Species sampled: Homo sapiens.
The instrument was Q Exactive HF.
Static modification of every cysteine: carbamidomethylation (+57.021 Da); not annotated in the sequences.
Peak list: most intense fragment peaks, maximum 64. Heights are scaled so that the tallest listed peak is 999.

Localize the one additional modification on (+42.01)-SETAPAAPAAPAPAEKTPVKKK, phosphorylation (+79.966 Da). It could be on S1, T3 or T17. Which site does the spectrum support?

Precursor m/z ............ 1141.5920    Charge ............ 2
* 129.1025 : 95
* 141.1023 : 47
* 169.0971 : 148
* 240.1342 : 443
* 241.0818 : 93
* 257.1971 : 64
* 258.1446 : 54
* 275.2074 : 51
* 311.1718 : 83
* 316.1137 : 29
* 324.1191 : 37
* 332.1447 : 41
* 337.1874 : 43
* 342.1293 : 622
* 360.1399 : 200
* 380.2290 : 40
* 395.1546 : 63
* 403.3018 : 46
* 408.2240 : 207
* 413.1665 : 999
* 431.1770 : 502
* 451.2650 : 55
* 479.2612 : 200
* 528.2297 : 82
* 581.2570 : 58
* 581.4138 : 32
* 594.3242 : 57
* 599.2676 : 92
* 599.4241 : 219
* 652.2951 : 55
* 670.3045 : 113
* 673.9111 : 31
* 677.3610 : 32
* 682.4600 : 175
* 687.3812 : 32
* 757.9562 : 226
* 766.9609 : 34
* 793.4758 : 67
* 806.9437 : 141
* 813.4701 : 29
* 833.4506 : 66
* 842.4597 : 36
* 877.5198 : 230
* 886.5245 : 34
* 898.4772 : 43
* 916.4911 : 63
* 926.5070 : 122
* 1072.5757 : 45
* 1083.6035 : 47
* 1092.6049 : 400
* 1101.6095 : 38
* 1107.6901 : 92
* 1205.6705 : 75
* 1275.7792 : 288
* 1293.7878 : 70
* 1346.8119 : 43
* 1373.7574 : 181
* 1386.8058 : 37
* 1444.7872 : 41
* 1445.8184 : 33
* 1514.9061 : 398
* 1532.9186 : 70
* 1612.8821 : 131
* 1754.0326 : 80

The site turns out to be T17: (+42.01)-SETAPAAPAAPAPAEKT(+79.97)PVKKK. Supporting ion data: b3 at 360.1399, b4 at 431.1770 and y12 at 1373.7574. Fit: T17, not T3. Placement on T17 fits b3 at 360.1399, b4 at 431.1770 and y12 at 1373.7574; placement on S1 does not.

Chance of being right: 0.99
Annotated peaks: y1-18 (129.1025) | int AP-28 (141.1023) | int AP (169.0971) | int APA (240.1342) | b2-18 (241.0818) | y2-18 (257.1971) | int EK (258.1446) | y2 (275.2074) | int APAA (311.1718) | a3 (332.1447) | int PAAP (337.1874) | b3-18 (342.1293) | b3 (360.1399) | y3 (403.3018) | int PAAPA (408.2240) | b4-18 (413.1665) | b4 (431.1770) | int PAAPAA (479.2612) | b5 (528.2297) | b6-18 (581.2570) | int PAPAEK (594.3242) | b6 (599.2676) | y5 (599.4241) | b7-18 (652.2951) | b7 (670.3045) | y13-98^2 (673.9111) | y6-98 (682.4600) | y12^2 (687.3812) | y15-98^2 (757.9562) | y16-98^2 (793.4758) | y15^2 (806.9437) | y16-18^2 (833.4506) | y16^2 (842.4597) | y18-98^2 (877.5198) | y18^2 (926.5070) | parent-98^2 (1092.6049) | y10-98 (1107.6901) | y10 (1205.6705) | y12-98 (1275.7792) | y13-98 (1346.8119) | y12 (1373.7574) | y13 (1444.7872) | y15-98 (1514.9061) | y15 (1612.8821) | y18-98 (1754.0326)